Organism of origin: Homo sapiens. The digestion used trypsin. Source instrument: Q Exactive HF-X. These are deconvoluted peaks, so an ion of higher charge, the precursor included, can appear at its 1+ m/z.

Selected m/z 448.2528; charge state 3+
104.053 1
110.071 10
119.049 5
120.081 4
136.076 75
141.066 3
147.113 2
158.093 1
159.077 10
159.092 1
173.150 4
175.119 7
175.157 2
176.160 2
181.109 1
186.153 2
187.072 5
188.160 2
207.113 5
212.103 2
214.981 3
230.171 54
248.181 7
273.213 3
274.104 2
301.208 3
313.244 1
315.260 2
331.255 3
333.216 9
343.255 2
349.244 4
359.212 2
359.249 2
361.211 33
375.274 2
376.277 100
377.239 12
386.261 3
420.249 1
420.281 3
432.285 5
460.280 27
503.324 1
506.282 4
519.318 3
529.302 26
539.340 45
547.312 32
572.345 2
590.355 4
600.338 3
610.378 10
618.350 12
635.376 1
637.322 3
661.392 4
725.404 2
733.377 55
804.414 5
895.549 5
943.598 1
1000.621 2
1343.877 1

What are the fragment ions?
376.277 is y1 +K[TMT6plex], 539.340 is y2 +Y, 610.378 is y3 +A, 725.404 is y4 +D, 361.211 is b1 +[TMT6plex]-M, 460.280 is b2 +V, 547.312 is b3 +S, 618.350 is b4 +A, 733.377 is b5 +D, 804.414 is b6 +A, 359.249 is y1-NH3, 529.302 is b3-H2O, 600.338 is b4-H2O, 333.216 is a1, 432.285 is a2, 519.318 is a3, 590.355 is a4, 141.066 is int. SA-H2O, 159.077 is int. SA, 187.072 is int. AD, 274.104 is int. SAD, 104.053 is imm(M), 136.076 is imm(Y), 230.171 is intact tag

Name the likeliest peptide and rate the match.
[TMT6plex]-MVSADAYK[TMT6plex] (0.99)